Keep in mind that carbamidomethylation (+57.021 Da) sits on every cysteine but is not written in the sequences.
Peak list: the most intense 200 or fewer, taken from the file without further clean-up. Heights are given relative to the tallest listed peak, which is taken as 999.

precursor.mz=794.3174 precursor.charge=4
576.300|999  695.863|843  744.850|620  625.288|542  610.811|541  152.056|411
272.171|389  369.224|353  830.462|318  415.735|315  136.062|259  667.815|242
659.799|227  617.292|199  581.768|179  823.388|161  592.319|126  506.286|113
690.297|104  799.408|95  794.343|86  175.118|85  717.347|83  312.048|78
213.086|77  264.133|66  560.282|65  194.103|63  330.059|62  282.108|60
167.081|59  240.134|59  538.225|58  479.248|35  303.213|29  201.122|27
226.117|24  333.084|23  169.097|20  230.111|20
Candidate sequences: {"AGEPNS(+79.97)PDAEEANS(+79.97)PDVTAGCDPAGVHPPR": "90%"}
Modifications: phosphorylation on S6 and phosphorylation on S14
Chemical formula: C123H190N38O55P2S
Theoretical neutral mass: 3173.2435 Da
Mass error: -0.9 ppm
Share of listed intensity explained: 32%
Bond coverage: 10 of 29
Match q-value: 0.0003
Protein match: RNA cytosine C(5)-methyltransferase NSUN2 (NSUN2, Q08J23)
Organism: Homo sapiens
Precursor neutral mass: 3173.240 Da
Order not shown by the fragments: A1-S14, P15-D16, G20-D22, P23-V26
Ion assignments:
175.118,y(1)+
272.171,y(2)+
369.224,y(3)+
506.286,y(4)+
830.462,y(8)+
415.735,y(8)++
581.768,y(11)++
617.292,y(12)++
667.815,y(13)++
717.347,y(14)++
823.388,y(16)++
538.225,b(6)-H3PO4+
230.111,a(3)+
226.117,int PAG
333.084,int GCD

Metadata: In terms of species, the sample is from Homo sapiens. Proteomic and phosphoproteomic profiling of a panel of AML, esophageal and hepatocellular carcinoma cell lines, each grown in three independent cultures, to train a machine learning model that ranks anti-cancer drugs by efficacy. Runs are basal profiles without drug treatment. Conditions of this sample: material: cancer cell line. The digesting enzyme was trypsin. Analysis was carried out on Q Exactive Plus.